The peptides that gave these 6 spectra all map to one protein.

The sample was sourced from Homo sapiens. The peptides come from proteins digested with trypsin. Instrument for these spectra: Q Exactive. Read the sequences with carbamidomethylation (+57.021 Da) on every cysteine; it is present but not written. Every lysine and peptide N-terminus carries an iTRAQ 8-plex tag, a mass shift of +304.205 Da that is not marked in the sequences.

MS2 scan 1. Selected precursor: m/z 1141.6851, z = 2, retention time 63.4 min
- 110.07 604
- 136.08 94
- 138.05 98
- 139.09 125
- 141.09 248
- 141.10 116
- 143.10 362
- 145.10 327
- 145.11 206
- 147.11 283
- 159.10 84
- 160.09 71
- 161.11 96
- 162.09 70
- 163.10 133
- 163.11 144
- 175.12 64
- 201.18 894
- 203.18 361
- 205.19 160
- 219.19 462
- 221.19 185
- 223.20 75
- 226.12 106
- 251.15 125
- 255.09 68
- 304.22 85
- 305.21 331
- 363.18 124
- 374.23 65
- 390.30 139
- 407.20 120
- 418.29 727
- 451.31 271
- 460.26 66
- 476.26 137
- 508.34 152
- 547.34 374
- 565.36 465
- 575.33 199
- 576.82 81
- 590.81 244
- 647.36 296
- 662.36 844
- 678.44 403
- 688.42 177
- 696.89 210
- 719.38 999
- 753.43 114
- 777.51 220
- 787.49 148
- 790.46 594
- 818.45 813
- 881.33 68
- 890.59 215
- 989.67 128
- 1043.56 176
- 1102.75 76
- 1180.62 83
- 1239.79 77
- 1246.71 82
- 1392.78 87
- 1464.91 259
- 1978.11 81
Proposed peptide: IEDGVPQHLVLVLGGK
Confidence in the match: confident, 99%
Assigned peaks: 110.07 -> immonium H; 226.12 -> PQ internal; 251.15 -> HL internal; 305.21 -> whole tag; 363.18 -> PQH internal; 390.30 -> a1; 418.29 -> b1; 451.31 -> y1; 476.26 -> PQHL internal; 508.34 -> y2; 547.34 -> b2; 565.36 -> y3; 575.33 -> PQHLV internal; 590.81 -> b8(2+); 647.36 -> b9(2+); 662.36 -> b3; 678.44 -> y4; 688.42 -> PQHLVL internal; 696.89 -> b10(2+); 719.38 -> b4; 753.43 -> b11(2+); 777.51 -> y5; 790.46 -> a5; 818.45 -> b5; 890.59 -> y6; 989.67 -> y7; 1043.56 -> b7; 1102.75 -> y8; 1180.62 -> b8; 1239.79 -> y9; 1392.78 -> b10; 1464.91 -> y11

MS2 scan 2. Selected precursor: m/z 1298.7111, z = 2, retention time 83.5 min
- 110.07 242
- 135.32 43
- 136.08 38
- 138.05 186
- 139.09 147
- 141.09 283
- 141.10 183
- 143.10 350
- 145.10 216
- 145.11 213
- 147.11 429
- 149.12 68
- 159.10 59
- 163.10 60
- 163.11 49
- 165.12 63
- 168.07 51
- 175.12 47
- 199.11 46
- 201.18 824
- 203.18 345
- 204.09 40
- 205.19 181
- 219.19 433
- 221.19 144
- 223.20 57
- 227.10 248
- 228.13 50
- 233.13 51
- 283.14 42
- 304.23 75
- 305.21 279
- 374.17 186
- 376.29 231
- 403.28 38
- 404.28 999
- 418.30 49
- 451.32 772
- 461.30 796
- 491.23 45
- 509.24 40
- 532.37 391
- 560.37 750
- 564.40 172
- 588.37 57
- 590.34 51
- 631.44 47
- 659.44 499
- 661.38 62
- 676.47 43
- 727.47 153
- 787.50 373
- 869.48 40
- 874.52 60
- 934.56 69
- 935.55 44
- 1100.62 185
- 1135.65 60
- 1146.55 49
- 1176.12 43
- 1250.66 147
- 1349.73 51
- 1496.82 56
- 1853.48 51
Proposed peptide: VGVVQFSNDVFPEFYLK
Confidence in the match: confident, 99%
Assigned peaks: 136.08 -> immonium Y; 199.11 -> PE-CO internal; 227.10 -> PE internal; 228.13 -> VQ internal; 305.21 -> whole tag; 374.17 -> FPE internal; 376.29 -> a1; 404.28 -> b1; 451.32 -> y1; 461.30 -> b2; 532.37 -> a3; 560.37 -> b3; 564.40 -> y2; 631.44 -> a4; 659.44 -> b4; 727.47 -> y3; 787.50 -> b5; 874.52 -> y4; 934.56 -> b6; 1100.62 -> y6; 1135.65 -> b8; 1250.66 -> b9; 1349.73 -> b10

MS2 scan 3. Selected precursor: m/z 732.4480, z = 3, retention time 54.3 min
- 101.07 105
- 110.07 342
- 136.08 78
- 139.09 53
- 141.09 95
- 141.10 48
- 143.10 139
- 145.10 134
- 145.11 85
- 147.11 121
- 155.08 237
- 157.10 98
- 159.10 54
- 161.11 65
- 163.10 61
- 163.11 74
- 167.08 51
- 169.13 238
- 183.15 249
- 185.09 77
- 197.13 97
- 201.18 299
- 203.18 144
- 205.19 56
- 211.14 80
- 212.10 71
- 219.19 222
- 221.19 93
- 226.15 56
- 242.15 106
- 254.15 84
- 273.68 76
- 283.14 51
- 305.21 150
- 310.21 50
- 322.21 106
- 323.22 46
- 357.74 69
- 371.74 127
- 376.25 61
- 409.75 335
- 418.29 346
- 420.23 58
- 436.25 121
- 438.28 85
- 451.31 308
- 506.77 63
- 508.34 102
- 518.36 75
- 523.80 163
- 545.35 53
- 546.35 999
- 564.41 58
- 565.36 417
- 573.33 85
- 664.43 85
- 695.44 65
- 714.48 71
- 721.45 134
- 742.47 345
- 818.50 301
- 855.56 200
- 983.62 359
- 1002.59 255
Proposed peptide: LQPVLQPLPSPGVGGK
Confidence in the match: confident, 99%
Assigned peaks: 101.07 -> immonium Q; 155.08 -> PG internal; 157.10 -> GV internal; 167.08 -> PS-H2O internal; 169.13 -> PV-CO internal; 183.15 -> PL-CO internal; 185.09 -> PS internal; 197.13 -> PV internal; 211.14 -> PL internal; 242.15 -> LQ internal; 254.15 -> PGV internal; 305.21 -> whole tag; 310.21 -> PVL internal; 409.75 -> y6(2+); 418.29 -> b1; 451.31 -> y1; 508.34 -> y2; 518.36 -> a2; 546.35 -> b2; 565.36 -> y3; 664.43 -> y4; 714.48 -> a4; 721.45 -> y5; 742.47 -> b4; 818.50 -> y6; 855.56 -> b5; 983.62 -> b6; 1002.59 -> y8

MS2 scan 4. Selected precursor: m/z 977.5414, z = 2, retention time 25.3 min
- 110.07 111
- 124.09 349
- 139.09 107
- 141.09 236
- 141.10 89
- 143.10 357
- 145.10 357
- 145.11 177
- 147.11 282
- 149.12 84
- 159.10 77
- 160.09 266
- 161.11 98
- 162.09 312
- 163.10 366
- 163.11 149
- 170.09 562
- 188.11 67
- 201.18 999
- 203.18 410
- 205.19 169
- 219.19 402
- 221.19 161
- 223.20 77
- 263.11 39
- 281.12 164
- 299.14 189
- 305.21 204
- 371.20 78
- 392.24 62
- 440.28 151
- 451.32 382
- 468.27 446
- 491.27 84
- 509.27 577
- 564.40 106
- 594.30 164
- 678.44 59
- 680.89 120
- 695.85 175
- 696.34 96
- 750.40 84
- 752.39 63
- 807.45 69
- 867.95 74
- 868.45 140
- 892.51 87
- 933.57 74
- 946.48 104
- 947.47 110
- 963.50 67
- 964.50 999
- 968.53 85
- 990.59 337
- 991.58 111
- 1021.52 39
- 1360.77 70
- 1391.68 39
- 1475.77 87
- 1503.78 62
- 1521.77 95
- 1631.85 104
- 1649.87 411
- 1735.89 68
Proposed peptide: SSDRVDGPASNLK
Confidence in the match: confident, 99%
Assigned peaks: 371.20 -> DRV internal; 392.24 -> b1; 451.32 -> y1; 564.40 -> y2; 594.30 -> b3; 678.44 -> y3; 680.89 -> y10(2+); 695.85 -> b11(2+); 750.40 -> b4; 752.39 -> b12(2+); 933.57 -> y6; 946.48 -> b6-H2O; 947.47 -> b6-NH3; 964.50 -> b6; 968.53 -> precursor-H2O(2+); 990.59 -> y7; 1021.52 -> b7; 1360.77 -> y10; 1475.77 -> a12; 1503.78 -> b12

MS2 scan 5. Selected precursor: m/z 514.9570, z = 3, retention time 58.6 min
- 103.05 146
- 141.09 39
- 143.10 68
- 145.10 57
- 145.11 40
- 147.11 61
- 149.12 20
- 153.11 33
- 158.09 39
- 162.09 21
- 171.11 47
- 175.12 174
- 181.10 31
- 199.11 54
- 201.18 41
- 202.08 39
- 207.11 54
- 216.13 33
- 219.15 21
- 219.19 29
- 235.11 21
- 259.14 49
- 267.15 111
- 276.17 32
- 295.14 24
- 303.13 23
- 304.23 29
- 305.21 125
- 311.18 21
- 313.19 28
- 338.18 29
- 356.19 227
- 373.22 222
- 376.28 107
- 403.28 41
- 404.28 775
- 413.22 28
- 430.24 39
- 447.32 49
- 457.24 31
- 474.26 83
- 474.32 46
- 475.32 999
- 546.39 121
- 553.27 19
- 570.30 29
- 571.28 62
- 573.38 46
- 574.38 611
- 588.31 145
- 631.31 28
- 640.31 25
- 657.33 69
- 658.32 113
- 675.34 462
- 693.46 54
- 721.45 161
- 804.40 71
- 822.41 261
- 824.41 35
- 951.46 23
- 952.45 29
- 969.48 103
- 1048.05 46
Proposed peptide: VAVFFSNTPTR
Confidence in the match: confident, 99%
Assigned peaks: 158.09 -> y1-NH3; 171.11 -> AV internal; 175.12 -> y1; 181.10 -> TP-H2O internal; 199.11 -> TP internal; 202.08 -> SN internal; 207.11 -> FS-CO internal; 235.11 -> FS internal; 259.14 -> y2-NH3; 267.15 -> FF-CO internal; 276.17 -> y2; 295.14 -> FF internal; 303.13 -> SNT internal; 305.21 -> whole tag; 356.19 -> y3-NH3; 373.22 -> y3; 376.28 -> a1; 404.28 -> b1; 447.32 -> a2; 457.24 -> y4-NH3; 475.32 -> b2; 546.39 -> a3; 570.30 -> y10(2+); 571.28 -> y5-NH3; 574.38 -> b3; 588.31 -> y5; 657.33 -> y6-H2O; 658.32 -> y6-NH3; 675.34 -> y6; 693.46 -> a4; 721.45 -> b4; 804.40 -> y7-H2O; 822.41 -> y7; 951.46 -> y8-H2O; 952.45 -> y8-NH3; 969.48 -> y8

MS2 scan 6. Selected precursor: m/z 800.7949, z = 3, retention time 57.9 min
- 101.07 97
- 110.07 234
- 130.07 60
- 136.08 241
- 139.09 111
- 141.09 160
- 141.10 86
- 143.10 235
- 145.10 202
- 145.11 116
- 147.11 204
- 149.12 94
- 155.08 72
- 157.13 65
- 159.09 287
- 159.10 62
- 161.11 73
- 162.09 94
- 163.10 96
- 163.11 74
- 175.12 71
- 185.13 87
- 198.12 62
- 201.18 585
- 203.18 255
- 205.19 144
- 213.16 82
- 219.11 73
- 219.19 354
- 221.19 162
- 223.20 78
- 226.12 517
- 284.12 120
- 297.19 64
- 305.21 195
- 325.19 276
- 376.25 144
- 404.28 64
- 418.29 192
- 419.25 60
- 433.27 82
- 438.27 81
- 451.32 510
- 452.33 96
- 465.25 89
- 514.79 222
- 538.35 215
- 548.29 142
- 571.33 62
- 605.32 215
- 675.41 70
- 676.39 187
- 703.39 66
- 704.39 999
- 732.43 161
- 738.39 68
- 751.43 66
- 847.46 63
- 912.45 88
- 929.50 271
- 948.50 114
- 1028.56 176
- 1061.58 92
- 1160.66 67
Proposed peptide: AGDGVPQVIVVLTDGHSK
Confidence in the match: confident, 99%
Assigned peaks: 101.07 -> immonium Q; 110.07 -> immonium H; 305.21 -> whole tag; 325.19 -> VPQ internal; 376.25 -> b1; 433.27 -> b2; 438.27 -> PQVI internal; 451.32 -> y1; 538.35 -> y2; 548.29 -> b3; 605.32 -> b4; 675.41 -> y3; 676.39 -> a5; 704.39 -> b5; 732.43 -> y4; 847.46 -> y5; 929.50 -> b7; 948.50 -> y6; 1028.56 -> b8; 1061.58 -> y7; 1160.66 -> y8

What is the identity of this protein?
Collagen alpha-3(VI) chain (COL6A3, P12111).